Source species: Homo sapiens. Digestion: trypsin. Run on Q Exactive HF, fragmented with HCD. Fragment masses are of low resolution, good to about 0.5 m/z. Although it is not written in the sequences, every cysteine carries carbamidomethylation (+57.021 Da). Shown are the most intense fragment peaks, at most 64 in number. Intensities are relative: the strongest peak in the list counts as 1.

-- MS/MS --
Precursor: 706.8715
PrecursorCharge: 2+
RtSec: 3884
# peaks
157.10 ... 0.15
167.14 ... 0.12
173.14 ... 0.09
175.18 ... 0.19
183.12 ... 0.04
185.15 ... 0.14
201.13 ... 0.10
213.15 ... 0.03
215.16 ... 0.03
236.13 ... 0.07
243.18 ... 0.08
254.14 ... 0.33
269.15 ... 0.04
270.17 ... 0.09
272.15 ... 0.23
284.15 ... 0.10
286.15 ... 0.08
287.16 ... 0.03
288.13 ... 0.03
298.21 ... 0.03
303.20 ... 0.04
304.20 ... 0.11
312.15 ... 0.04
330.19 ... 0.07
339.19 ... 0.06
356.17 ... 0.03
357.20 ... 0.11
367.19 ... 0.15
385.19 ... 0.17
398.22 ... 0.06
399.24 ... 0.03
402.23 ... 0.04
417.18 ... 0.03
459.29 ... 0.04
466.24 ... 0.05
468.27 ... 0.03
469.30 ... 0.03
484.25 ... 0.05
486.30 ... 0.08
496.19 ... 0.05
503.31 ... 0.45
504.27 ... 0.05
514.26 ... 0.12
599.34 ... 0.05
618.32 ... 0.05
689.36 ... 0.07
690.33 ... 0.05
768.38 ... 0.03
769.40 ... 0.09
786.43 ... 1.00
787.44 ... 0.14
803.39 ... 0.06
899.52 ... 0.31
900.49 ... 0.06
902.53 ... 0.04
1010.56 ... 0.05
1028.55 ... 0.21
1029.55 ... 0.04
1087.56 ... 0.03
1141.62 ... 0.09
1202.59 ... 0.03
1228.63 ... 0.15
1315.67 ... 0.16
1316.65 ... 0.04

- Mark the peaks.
  * 175.18 = y1 +R
* 303.20 = y2 +Q
* 402.23 = y3 +V
* 503.31 = y4 +T
* 618.32 = y5 +D
* 689.36 = y6 +A
* 786.43 = y7 +P
* 899.52 = y8 +L
* 1028.55 = y9 +E
* 1141.62 = y10 +L
* 1228.63 = y11 +S
* 1315.67 = y12 +S
* 185.15 = b2 +PS
* 272.15 = b3 +S
* 385.19 = b4 +L
* 514.26 = b5 +E
* 286.15 = y2-NH3
* 768.38 = y7-H2O
* 769.40 = y7-NH3
* 1010.56 = y9-H2O
* 167.14 = b2-H2O
* 254.14 = b3-H2O
* 367.19 = b4-H2O
* 496.19 = b5-H2O
* 357.20 = a4
* 599.34 = a6
* 157.10 = a2 or y1-H2O
* 486.30 = a5 or y4-NH3
* 504.27 = y4+i
* 787.44 = y7+i
* 900.49 = y8+i
* 1029.55 = y9+i
* 1316.65 = y12+i

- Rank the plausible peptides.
  PSSLELPADTVQR 99%

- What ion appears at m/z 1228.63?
  The identity of the m/z 1228.63 peak is y11: the last 11 residues (SLELPADTVQR), charge 1+.